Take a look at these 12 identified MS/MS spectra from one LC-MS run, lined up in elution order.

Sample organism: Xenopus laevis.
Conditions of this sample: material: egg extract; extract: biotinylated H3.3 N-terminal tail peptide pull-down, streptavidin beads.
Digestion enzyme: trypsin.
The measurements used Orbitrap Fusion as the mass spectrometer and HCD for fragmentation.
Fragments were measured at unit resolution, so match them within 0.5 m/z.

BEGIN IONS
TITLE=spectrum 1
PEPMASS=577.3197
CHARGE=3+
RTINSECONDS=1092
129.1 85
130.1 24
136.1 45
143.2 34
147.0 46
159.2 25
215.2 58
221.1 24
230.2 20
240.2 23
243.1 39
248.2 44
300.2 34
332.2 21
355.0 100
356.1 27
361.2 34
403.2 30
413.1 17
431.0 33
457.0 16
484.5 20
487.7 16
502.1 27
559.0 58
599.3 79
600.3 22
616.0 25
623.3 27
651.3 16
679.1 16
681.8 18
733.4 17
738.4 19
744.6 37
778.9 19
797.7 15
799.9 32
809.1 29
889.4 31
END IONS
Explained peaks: 147.0 = y1 +K; 332.2 = y3 +GQ; 403.2 = y4 +A; 502.1 = y5 +V; 599.3 = y6 +P; 300.2 = y6++; 559.0 = y11++; 623.3 = y12++ +K; 744.6 = y14++ +LE; 809.1 = y15++ +E; 243.1 = b2 +IE; 129.1 = y1-H2O; 215.2 = a2; 600.3 = y6 isotope
Rank 1: IELEKGKDAFPVAGQK
ID confidence: 99%
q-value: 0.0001

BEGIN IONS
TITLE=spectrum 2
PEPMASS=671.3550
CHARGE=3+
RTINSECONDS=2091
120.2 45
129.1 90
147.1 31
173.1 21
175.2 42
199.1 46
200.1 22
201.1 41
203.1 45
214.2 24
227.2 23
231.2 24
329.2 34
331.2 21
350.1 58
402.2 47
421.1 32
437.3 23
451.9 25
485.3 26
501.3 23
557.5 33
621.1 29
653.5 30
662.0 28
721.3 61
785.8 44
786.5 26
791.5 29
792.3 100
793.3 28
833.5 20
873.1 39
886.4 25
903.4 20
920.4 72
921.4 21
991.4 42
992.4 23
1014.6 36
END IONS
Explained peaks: 175.2 = y1 +R; 886.4 = y7; 1014.6 = y8 +Q; 557.5 = y9++ +V; 785.8 = y14++; 201.1 = b2 +AE; 329.2 = b3 +Q; 833.5 = y15-H2O++; 173.1 = a2; 501.3 = a5; 621.1 = b12++ or y10++
Rank 1: AEQISNGAQVQDLQNKLR
ID confidence: 90%
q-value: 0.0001

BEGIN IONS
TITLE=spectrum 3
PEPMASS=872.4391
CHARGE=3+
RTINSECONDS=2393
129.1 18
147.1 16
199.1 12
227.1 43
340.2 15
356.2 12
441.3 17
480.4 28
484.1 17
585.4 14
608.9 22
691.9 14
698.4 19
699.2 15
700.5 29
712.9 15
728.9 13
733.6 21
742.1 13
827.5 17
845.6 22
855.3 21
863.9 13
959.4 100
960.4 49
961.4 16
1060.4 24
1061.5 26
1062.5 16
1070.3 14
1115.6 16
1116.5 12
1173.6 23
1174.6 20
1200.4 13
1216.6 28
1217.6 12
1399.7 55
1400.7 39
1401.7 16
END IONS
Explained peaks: 147.1 = y1 +K; 959.4 = y8; 480.4 = y8++; 1060.4 = y9 +T; 1173.6 = y10 +L; 1399.7 = y12 +PE; 700.5 = y12++; 356.2 = b3 +KQV; 585.4 = b5 +QT; 698.4 = b6 +L; 827.5 = b7 +E; 1115.6 = b10 +SSN; 1216.6 = b11 +T; 608.9 = b11++; 712.9 = b13-H2O++; 1061.5 = b19-H2O++; 129.1 = y1-H2O or b2++; 960.4 = y8 isotope; 1116.5 = b10 isotope; 1174.6 = y10 isotope; 1217.6 = b11 isotope; 1400.7 = y12 isotope
Rank 1: KQVQTLESSNTPELTPEEQLSEK
ID confidence: 99%
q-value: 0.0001

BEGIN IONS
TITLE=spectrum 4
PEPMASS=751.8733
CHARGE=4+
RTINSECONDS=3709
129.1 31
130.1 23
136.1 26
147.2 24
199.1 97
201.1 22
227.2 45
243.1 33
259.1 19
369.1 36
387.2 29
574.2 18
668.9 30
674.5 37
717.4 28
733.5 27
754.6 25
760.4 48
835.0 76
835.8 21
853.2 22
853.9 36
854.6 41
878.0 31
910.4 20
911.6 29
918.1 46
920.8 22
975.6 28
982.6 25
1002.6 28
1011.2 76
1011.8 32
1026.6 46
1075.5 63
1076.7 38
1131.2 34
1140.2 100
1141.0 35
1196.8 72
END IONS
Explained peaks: 147.2 = y1 +K; 668.9 = y11++; 853.9 = y14++ +QLK; 918.1 = y15++ +E; 1011.2 = y17++ +GE; 674.5 = y17+++; 1075.5 = y18++ +E; 717.4 = y18+++; 1140.2 = y19++ +E; 760.4 = y19+++; 1196.8 = y20++ +I; 227.2 = b2 +LL; 835.0 = b14++; 129.1 = y1-H2O; 754.6 = y19-H2O+++; 199.1 = a2; 920.8 = b23+++ or y23-H2O+++; 982.6 = y16++ or b17-H2O++
Rank 1: LLEEQIEEGEEQLKAQNEESREFVK
ID confidence: 90%
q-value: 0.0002
Organism: Xenopus laevis

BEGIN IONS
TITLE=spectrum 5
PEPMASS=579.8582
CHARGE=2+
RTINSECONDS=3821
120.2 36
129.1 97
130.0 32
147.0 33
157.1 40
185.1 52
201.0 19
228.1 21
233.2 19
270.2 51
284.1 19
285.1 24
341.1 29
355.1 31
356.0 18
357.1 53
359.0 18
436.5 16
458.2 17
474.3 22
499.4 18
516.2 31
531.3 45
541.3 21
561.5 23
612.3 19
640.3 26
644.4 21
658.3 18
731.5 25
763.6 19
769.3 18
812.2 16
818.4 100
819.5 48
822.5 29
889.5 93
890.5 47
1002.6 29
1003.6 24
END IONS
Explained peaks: 147.0 = y1 +K; 474.3 = y4 +TIL; 531.3 = y5 +G; 644.4 = y6 +I; 731.5 = y7 +S; 818.4 = y8 +S; 889.5 = y9 +A; 1002.6 = y10 +I; 157.1 = b2 +GV; 270.2 = b3 +I; 341.1 = b4 +A; 355.1 = y3-H2O; 129.1 = a2; 819.5 = y8 isotope; 890.5 = y9 isotope; 1003.6 = y10 isotope
Rank 1: GVIASSIGTILK
ID confidence: 99%
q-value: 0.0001

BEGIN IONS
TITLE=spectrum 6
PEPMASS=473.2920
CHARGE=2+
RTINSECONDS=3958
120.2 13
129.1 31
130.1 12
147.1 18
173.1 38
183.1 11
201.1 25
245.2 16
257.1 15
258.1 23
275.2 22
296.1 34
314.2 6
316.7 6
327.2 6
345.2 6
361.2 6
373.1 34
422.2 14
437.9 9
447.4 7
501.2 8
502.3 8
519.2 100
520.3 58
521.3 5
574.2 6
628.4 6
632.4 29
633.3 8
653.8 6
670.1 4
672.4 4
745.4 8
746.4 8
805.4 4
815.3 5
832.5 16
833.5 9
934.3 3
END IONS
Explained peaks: 147.1 = y1 +K; 275.2 = y2 +Q; 422.2 = y3 +F; 519.2 = y4 +P; 632.4 = y5 +L; 316.7 = y5++; 745.4 = y6 +L; 373.1 = y6++; 832.5 = y7 +S; 201.1 = b2 +LS; 314.2 = b3 +L; 129.1 = y1-H2O; 257.1 = y2-H2O; 258.1 = y2-NH3; 183.1 = b2-H2O; 296.1 = b3-H2O; 173.1 = a2; 120.2 = imm F; 633.3 = y5 isotope; 833.5 = y7 isotope
Rank 1: LSLLPFQK
ID confidence: 99%
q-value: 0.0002

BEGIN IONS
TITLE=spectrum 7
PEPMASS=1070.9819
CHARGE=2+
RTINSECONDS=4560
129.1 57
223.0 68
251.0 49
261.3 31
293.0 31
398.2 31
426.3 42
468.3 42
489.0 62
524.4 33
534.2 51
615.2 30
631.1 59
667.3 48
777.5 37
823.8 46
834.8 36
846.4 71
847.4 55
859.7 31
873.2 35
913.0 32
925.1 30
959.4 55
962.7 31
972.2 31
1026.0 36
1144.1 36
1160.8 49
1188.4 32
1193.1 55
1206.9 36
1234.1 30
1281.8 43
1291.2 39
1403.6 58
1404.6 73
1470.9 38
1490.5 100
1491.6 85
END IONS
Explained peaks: 468.3 = y4; 631.1 = y5 +Y; 846.4 = y7 +SQ; 959.4 = y8 +I; 1403.6 = y12; 1490.5 = y13 +S; 823.8 = y15++ +GV; 251.0 = b2 +SY; 129.1 = y1-H2O; 223.0 = a2; 1491.6 = y13 isotope
Rank 1: SYEDGVSDTDLISQYSFSK
ID confidence: 90%
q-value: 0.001
Organism: Xenopus laevis

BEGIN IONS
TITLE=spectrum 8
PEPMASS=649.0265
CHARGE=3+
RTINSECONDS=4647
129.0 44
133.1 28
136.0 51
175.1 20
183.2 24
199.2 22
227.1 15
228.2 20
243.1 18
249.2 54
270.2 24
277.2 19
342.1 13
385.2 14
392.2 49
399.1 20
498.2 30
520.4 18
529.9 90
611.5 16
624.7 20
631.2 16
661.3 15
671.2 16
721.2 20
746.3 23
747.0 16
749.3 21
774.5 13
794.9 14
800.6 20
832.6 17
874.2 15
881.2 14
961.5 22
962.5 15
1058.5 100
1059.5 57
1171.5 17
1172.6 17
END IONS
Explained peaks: 746.3 = y6; 961.5 = y9 +GAS; 1058.5 = y10 +P; 529.9 = y10++; 1171.5 = y11 +L; 721.2 = y14++ +LGV; 611.5 = y17+++ +YDI; 277.2 = b2 +LY; 392.2 = b3 +D; 774.5 = b7; 129.0 = y1-H2O; 249.2 = a2; 136.0 = imm Y; 962.5 = y9 isotope; 1059.5 = y10 isotope
Rank 1: LYDILGVLPGASENDLKK
ID confidence: 90%
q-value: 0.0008

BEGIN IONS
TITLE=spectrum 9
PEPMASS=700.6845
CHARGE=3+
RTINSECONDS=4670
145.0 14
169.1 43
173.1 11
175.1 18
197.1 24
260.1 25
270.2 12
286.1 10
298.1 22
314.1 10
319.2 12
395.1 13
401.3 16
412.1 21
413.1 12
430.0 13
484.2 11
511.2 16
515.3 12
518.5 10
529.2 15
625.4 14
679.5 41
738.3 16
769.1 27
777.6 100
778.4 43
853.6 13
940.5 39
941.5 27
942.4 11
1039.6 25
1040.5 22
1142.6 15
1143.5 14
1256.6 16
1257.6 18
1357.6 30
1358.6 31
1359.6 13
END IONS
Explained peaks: 175.1 = y1 +R; 401.3 = y3 +LI; 625.4 = y5 +SH; 853.6 = y7 +DI; 940.5 = y8 +S; 1039.6 = y9 +V; 1142.6 = y10 +C; 1256.6 = y11 +N; 1357.6 = y12 +T; 679.5 = y12++; 777.6 = y14++ +PV; 518.5 = y14+++; 145.0 = b2 +SG; 260.1 = b3 +D; 270.2 = y2-H2O; 529.2 = b6-H2O; 738.3 = b15++ or y6; 941.5 = y8 isotope; 1358.6 = y12 isotope
Rank 1: SGDSTVPVTNCVSDISHLIR
ID confidence: 99%
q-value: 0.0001

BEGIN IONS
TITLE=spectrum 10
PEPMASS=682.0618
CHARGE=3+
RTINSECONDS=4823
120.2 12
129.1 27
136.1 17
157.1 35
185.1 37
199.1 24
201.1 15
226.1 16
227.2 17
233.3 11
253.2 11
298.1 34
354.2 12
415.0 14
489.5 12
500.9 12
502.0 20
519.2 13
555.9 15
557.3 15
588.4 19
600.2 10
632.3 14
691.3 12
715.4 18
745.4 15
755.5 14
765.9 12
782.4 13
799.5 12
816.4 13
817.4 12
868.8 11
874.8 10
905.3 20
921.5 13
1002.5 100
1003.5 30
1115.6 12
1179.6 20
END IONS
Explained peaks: 489.5 = y4; 588.4 = y5 +V; 905.3 = y8 +TTD; 1002.5 = y9 +P; 502.0 = y9++; 1115.6 = y10 +L; 632.3 = y11++ +F; 185.1 = b2 +LA; 298.1 = b3 +L; 782.4 = b7; 129.1 = y1-H2O; 921.5 = y16-H2O++; 157.1 = a2; 120.2 = imm F; 1003.5 = y9 isotope
Rank 1: LALLEQNFLPTTDVKLTK
ID confidence: 99%
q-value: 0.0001

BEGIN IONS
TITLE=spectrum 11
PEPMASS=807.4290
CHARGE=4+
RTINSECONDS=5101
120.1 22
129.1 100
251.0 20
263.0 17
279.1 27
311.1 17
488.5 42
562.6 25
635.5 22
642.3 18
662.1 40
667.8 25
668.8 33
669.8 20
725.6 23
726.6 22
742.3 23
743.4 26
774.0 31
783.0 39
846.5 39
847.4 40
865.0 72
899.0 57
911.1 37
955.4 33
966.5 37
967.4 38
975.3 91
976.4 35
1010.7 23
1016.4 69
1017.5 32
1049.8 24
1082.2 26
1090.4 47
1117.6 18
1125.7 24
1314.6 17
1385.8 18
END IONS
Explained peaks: 1016.4 = y8; 1314.6 = y11 +GQI; 1385.8 = y12 +A; 279.1 = b2 +MF; 865.0 = b15++; 1049.8 = b19++; 129.1 = y1-H2O; 251.0 = a2; 120.1 = imm F; 1017.5 = y8 isotope
Rank 1: MFKPPMPPSRMDSLLIAGQINTYIQHIK
ID confidence: 90%
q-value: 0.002
Organism: Xenopus laevis

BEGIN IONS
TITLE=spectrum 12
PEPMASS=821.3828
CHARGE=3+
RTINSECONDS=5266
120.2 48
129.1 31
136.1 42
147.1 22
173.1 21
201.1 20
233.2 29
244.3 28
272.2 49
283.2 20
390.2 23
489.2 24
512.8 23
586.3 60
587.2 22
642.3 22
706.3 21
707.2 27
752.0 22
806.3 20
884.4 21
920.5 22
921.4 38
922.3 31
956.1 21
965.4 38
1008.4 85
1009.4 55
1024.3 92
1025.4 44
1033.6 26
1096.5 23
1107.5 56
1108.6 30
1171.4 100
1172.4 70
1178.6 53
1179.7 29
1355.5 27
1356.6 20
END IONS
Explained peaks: 147.1 = y1 +K; 390.2 = y4 +ATA; 489.2 = y5 +V; 707.2 = y7 +CD; 806.3 = y8 +V; 921.4 = y9 +D; 1008.4 = y10 +S; 1107.5 = y11 +V; 1178.6 = y12 +A; 1024.3 = b10; 512.8 = b10++; 1171.4 = b11 +F; 586.3 = b11++; 1355.5 = b13 +IA; 129.1 = b2 or y1-H2O; 120.2 = imm F; 1009.4 = y10 isotope; 1025.4 = b10 isotope; 1108.6 = y11 isotope; 1172.4 = b11 isotope; 1179.7 = y12 isotope; 1356.6 = b13 isotope
Rank 1: GADRMSSFGDFIAVSDVCDVATAK
ID confidence: 99%
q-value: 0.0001